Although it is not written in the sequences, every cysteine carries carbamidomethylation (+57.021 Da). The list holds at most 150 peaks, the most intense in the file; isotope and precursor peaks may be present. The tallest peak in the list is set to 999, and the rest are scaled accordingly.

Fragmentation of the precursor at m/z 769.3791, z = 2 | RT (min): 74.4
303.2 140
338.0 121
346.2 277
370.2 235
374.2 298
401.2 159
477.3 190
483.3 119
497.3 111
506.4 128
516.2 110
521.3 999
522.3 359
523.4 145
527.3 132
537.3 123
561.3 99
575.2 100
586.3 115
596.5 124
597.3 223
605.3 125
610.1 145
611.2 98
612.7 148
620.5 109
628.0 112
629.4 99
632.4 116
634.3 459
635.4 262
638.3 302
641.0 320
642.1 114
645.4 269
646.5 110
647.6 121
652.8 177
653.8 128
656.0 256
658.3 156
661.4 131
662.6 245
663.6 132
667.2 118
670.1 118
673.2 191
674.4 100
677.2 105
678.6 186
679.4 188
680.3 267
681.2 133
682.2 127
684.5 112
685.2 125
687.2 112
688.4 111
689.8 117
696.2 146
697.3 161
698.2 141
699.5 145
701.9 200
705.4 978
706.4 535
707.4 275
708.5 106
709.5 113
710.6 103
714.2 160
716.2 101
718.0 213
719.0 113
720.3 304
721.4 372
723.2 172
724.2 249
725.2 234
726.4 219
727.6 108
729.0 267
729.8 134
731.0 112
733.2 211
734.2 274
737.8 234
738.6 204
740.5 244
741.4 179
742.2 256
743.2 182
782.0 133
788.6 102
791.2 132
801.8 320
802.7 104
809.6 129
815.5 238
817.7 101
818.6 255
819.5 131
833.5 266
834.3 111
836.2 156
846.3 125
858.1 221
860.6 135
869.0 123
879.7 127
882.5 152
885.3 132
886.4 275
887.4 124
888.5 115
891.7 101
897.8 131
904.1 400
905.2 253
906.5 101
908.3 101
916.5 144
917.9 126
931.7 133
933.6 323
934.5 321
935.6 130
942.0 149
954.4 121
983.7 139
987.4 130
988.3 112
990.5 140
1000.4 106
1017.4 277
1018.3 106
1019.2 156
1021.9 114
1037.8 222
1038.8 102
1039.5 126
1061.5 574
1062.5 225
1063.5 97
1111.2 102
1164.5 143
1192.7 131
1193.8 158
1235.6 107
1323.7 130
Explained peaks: 303.2: y3 +GAR; 374.2: y4 +A; 521.3: y5 +F; 634.3: y6 +I; 705.4: y7 +A; 933.6: y9 +DI; 1061.5: y10 +Q; 1192.7: y11 +M; 1323.7: y12 +M; 346.2: b3 +[+42.0106]-TAM; 477.3: b4 +M; 605.3: b5 +Q; 720.3: b6 +D; 1017.4: b9 +IAI; 1164.5: b10 +F; 1235.6: b11 +A; 886.4: b8-H2O; 1000.4: b9-NH3; 522.3: y5 M+1; 706.4: y7 M+1; 887.4: b8-H2O M+1; 1018.3: b9 M+1; 1062.5: y10 M+1
Peptide: [+42.0106]-TAMMQDIAIFAGAR
Probability: 0.85
Not ruled out: none in contention
Theoretical neutral mass: 1536.7429 Da
Cleavages seen: 10 of 13
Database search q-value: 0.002
Order taken from the database: T1-A2, G12-R14

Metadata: Sample species: Trypanosoma cruzi Dm28c. Conditions of this sample: strain: Dm28c; treatment: pull-down bait TcSub2. Peptides were generated by digestion with trypsin. The spectra were recorded on LTQ Orbitrap XL ETD. MS2 resolution: low (0.5 m/z tolerance).